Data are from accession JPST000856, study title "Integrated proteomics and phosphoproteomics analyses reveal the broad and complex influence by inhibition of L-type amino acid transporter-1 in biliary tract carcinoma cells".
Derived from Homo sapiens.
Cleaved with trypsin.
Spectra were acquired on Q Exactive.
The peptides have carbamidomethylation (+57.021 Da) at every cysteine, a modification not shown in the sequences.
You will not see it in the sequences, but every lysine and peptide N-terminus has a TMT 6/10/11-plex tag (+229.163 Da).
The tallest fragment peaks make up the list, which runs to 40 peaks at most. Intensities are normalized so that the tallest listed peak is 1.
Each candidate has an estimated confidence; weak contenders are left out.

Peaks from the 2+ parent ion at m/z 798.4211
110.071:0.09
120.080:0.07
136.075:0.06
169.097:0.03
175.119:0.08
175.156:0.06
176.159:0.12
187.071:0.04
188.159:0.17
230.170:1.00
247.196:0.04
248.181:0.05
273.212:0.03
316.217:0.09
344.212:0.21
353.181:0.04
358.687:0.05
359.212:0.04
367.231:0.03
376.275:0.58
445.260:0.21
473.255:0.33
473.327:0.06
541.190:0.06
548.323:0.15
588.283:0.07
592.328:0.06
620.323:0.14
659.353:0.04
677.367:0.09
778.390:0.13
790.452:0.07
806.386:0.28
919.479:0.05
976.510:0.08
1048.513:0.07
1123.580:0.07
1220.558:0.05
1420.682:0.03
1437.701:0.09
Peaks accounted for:
* 376.28 = y1 +K
* 548.32 = y3 +GD
* 677.37 = y4 +Q[Deamidated]
* 790.45 = y5 +I
* 976.51 = y7 +GE
* 1123.58 = y8 +F
* 344.21 = b1 +N
* 473.26 = b2 +E
* 620.32 = b3 +F
* 806.39 = b5 +GE
* 1048.51 = b7 +IQ[Deamidated]
* 1220.56 = b9 +GD
* 659.35 = y4-H2O
* 316.22 = a1
* 445.26 = a2
* 592.33 = a3
* 778.39 = a5
* 187.07 = int GE
* 120.08 = imm(F)
* 230.17 = intact tag
Match: NEFGEIQ[Deamidated]GDK [0.99]
Monoisotopic mass: 1594.8244 Da; Error: +2.0 ppm; Matched intensity: 75%; Protein: Protein-glutamine gamma-glutamyltransferase 2 (TGM2, P21980); Organism: Homo sapiens; Measured neutral mass: 1594.828 Da